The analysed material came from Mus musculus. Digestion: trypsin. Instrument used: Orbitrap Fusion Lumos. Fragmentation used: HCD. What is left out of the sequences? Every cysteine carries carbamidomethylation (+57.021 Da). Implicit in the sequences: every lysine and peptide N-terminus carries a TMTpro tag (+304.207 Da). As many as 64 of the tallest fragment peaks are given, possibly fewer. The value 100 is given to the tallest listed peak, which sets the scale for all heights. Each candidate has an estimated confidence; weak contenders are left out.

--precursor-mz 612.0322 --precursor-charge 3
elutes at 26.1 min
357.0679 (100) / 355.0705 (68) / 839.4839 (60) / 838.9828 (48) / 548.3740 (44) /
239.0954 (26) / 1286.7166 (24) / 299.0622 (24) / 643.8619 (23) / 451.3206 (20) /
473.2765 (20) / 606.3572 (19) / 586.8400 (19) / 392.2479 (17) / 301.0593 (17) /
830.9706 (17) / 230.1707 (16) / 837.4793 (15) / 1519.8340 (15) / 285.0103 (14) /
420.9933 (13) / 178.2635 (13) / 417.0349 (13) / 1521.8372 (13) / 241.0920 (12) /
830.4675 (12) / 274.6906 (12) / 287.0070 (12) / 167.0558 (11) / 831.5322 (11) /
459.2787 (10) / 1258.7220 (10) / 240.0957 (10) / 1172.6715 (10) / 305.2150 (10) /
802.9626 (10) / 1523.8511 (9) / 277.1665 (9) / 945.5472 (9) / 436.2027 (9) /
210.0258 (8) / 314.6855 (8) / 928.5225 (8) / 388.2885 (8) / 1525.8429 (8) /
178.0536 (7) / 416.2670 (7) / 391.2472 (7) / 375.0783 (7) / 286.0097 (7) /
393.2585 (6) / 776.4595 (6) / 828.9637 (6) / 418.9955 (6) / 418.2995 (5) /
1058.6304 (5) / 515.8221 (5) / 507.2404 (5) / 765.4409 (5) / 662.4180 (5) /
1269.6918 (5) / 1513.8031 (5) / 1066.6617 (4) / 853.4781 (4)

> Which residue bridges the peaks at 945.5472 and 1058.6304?
The gap equals 113.0832 and corresponds to leucine or isoleucine (L/I), which has a residue mass of 113.0841.

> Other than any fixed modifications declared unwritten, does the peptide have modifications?
No, none.

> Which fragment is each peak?
y2++ 274.6906; whole tag 305.2150; b1 418.2995; y1 451.3206; b5++ 473.2765; y2 548.3740; b7++ 586.8400; precursor-NH3+++ 606.3572; b8++ 643.8619; y3 662.4180; y4 776.4595; b5-NH3 928.5225; b5 945.5472; b6 1058.6304; b7 1172.6715; a8 1258.7220; b8-NH3 1269.6918; b8 1286.7166

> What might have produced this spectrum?
IRQNEINNPK - 99%

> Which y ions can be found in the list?
y1, y2, y3 and y4.

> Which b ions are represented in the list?
b1, b5, b6, b7 and b8.